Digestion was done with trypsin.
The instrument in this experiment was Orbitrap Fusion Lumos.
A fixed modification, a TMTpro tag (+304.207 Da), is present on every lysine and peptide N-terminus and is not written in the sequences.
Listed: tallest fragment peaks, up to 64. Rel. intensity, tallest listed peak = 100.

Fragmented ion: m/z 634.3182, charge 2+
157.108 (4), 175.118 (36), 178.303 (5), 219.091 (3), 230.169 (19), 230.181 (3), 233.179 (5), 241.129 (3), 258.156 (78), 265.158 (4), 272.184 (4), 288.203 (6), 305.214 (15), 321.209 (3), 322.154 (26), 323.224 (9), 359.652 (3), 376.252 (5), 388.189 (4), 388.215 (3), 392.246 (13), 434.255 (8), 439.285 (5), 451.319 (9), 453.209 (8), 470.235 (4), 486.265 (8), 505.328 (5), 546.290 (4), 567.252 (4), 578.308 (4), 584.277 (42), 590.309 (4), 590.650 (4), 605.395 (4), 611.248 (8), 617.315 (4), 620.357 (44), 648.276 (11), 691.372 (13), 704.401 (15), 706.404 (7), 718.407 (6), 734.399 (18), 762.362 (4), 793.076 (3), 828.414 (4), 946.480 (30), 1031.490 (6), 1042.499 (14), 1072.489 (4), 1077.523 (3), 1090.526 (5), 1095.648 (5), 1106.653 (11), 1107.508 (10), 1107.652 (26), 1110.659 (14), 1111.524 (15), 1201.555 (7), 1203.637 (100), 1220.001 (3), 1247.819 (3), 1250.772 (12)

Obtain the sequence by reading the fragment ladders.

The precursor sits at m/z 634.3182 with charge 2+, so the neutral mass is 1266.622 Da.

y ladder from the C-terminus, baseline water + proton = 19.018:
y1 175.118: +156.100 = R
y2 322.154: +147.036 = M(+15.99)
y 648.276: +326.122 = maybe Y + Y
Mass difference, last y ion to MH+: 619.35 = an unassigned stretch

b ladder from the N-terminus, baseline proton = 1.007:
b1 392.246: +391.239 = S with the terminal +304.21
b2 505.328: +113.082 = L/I
b3 620.357: +115.029 = maybe D
b4 734.399: +114.042 = N
b6 946.480: +212.081 = tentatively D + P, order unknown
From the last b ion to the whole peptide (MH+ - H2O): 303.14 = tentatively M(+15.99) + R, order unknown

These singly charged ions give only part of the sequence: SL{115.029}N{212.081}M(ox)R. Leu and Ile weigh the same, so both are written L.

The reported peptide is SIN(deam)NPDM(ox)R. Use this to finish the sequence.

- N(deam): calculated 115.027, observed 115.029
- PD: calculated 212.080, observed 212.081
Its calculated mass is 1266.620 Da, and the precursor gives 1266.622.

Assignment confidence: very high
Matched peaks:
| m/z | ion |
|---|---|
| 157.108 | y1-H2O |
| 175.118 | y1 |
| 258.156 | y2-CH4SO |
| 305.214 | whole tag |
| 322.154 | y2 |
| 392.246 | b1 |
| 470.235 | y4-CH4SO |
| 505.328 | b2 |
| 584.277 | y5-CH4SO |
| 620.357 | b3 |
| 648.276 | y5 |
| 706.404 | a4 |
| 734.399 | b4 |
| 946.480 | b6 |